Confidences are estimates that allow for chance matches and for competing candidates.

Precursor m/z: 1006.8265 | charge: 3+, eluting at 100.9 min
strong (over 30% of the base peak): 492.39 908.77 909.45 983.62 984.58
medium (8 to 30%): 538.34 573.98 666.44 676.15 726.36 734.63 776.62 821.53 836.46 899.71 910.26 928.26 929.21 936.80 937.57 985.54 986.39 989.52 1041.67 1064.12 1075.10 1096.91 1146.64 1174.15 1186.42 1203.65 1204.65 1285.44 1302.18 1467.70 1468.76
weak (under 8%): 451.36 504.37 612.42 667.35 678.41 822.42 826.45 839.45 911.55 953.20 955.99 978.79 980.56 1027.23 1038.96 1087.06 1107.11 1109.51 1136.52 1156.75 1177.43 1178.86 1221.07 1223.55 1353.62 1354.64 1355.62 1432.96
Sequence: (tmtpro)-NEC(cam)LWTDMLSNFGYPGYQSK(tmtpro) (99%)
Molecular formula: C123[13C]14H202N28[15N]4O40S2
Precursor mass error: +0.9 ppm
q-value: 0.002
From protein: Metalloproteinase inhibitor 3 (TIMP3, P35625)
Position in protein: 161-180
Stretches of unproven order: N1-L4, W5-T6, S10-N11, P15-Y17
Ion assignments:
- y1, 451.36
- y6^2, 492.39
- y2, 538.34
- y7^2, 573.98
- y3, 666.44
- y3+i, 667.35
- y9^2, 676.15
- y11^2, 776.62
- b4, 821.53
- b4+i, 822.42
- b12-H2O^2, 899.71
- b12^2, 908.77
- y14^2, 955.99
- y6, 983.62
- y6+i, 984.58
- b5-H2O, 989.52
- y7, 1146.64
- y8, 1203.65
- y8+i, 1204.65
- b7, 1223.55
- b8, 1354.64
- b8+i, 1355.62
- b9, 1467.70

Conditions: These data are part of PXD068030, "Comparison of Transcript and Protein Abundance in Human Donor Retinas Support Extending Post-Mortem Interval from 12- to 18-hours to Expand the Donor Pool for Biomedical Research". Biological source: Homo sapiens. Sample conditions: material: retina (macular punch inferior to fovea); mixed in multiplex: post-mortem interval 12 h and 18 h, 7 donors; fraction: high pH fraction 33% acetonitrile. Digest: trypsin. The peptide ions were fragmented by CID; the mass spectrometer was Orbitrap Eclipse. MS2 resolution: low (0.5 m/z tolerance).